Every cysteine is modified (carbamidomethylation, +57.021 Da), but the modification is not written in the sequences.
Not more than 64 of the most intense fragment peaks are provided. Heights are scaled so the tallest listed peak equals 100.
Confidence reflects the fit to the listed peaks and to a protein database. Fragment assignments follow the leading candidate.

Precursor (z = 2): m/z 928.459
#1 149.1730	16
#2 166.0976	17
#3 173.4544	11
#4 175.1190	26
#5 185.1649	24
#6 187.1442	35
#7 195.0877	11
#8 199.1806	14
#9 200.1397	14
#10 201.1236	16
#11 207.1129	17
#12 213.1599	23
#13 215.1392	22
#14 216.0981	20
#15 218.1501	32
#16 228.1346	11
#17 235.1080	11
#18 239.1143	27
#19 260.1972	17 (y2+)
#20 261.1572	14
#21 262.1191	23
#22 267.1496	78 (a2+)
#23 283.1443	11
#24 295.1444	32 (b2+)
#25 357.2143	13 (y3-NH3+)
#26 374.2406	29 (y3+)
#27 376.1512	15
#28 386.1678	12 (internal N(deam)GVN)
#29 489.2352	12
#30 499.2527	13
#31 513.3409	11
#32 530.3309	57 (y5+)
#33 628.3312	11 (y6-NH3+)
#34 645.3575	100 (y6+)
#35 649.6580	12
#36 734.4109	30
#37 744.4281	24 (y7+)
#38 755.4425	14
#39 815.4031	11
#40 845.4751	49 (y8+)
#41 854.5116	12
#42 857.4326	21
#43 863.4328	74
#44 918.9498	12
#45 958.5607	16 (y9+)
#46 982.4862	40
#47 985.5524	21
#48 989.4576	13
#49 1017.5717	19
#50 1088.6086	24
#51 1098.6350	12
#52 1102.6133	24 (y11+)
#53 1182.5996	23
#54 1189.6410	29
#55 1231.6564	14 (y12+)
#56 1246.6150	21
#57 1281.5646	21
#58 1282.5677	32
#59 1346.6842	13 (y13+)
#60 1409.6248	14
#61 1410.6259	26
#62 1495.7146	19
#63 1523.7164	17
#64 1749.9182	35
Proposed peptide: FFNTDEGSITVN(deam)GVNIK - 0.99
Mods: deamidation on N12; Molecular formula: C82H126N20O29; Calculated monoisotopic mass: 1854.9000 Da; Cleavages seen: 11 of 16; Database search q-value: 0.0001; Source protein: ABC transporter, ATP-binding protein (lmrA, D5RAK7); Residues: 392-408; Taxon: Fusobacterium nucleatum; Precursor neutral mass: 1854.903 Da

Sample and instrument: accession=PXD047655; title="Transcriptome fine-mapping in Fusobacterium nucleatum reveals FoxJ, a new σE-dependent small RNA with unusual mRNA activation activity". Sampled organism(s): Fusobacterium nucleatum subsp. nucleatum ATCC 23726. Sample details: strain: ATCC 23726; material: cells; genome: NZ_CP028109.1. Peptides were generated by digestion with trypsin. Acquisition: HCD on Orbitrap Fusion.